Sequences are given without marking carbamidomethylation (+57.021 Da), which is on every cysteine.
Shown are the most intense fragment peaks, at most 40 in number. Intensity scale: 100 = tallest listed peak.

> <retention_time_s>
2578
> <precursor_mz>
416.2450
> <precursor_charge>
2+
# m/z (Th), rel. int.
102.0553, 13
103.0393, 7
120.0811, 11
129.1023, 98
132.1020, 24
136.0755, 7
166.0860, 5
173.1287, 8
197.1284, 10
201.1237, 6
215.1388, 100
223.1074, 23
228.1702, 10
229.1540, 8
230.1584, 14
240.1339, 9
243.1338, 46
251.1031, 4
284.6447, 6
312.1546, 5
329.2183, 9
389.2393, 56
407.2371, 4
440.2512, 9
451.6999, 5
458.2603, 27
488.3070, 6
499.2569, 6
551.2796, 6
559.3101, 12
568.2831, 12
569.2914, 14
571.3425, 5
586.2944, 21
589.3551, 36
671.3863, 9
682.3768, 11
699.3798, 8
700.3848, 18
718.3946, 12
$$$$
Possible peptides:
- LETVKEL (0.45)
- LESIKEI (0.25)
- LETVKEI (0.20)
Explained peaks (best match): 215.1388 a2, 389.2393 y3, 243.1338 b2, 589.3551 y5, 458.2603 int. ETVK, 132.1020 y1, 700.3848 b6, 102.0553 imm. E, 718.3946 y6, 682.3768 b6-18, 228.1702 int. VK, 329.2183 int. TVK, 173.1287 int. TV-28, 201.1237 int. TV, 488.3070 y4, 571.3425 b5, 407.2371 precursor-18(2+)

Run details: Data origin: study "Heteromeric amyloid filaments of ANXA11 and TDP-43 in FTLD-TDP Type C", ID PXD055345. Source species: Homo sapiens. Experimental condition: material: prefrontal cortex, sarkosyl-insoluble filament extract; clinical group: FTLD-TDP type C; extract: sarkosyl-insoluble, chymotrypsin digest; fraction: 1. Enzyme used for proteolysis: chymotrypsin. Instrument: Q Exactive Plus, HCD.